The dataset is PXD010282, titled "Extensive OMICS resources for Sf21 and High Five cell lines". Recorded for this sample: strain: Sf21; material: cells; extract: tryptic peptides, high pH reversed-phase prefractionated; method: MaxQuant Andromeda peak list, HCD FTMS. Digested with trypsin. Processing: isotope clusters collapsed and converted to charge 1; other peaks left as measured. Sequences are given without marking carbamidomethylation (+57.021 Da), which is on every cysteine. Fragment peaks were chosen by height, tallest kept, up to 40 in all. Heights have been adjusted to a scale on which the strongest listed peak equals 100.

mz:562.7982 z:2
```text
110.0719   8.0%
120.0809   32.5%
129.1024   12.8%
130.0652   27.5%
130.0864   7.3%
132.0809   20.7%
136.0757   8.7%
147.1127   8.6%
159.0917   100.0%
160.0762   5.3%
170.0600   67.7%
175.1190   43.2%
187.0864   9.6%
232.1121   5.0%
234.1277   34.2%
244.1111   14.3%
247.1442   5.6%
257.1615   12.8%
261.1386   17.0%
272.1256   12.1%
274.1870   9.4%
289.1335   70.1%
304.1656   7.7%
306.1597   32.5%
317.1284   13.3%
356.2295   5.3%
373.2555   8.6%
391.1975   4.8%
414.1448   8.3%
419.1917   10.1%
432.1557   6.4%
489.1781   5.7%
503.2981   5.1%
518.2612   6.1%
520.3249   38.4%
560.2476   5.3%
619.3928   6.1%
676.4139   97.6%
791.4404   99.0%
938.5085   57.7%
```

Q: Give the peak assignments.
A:
- 120.0809: imm F
- 159.0917: imm W
- 175.1190: y1
- 247.1442: VF internal
- 257.1615: y2-NH3
- 272.1256: DGV internal
- 274.1870: y2
- 304.1656: GVF internal
- 306.1597: a2
- 356.2295: y3-NH3
- 373.2555: y3
- 419.1917: FDGV internal
- 503.2981: y4-NH3
- 520.3249: y4
- 619.3928: y5
- 676.4139: y6
- 791.4404: y7
- 938.5085: y8

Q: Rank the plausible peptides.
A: WFDGVFVVR
Confidence: 99%

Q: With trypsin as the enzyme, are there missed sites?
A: Zero.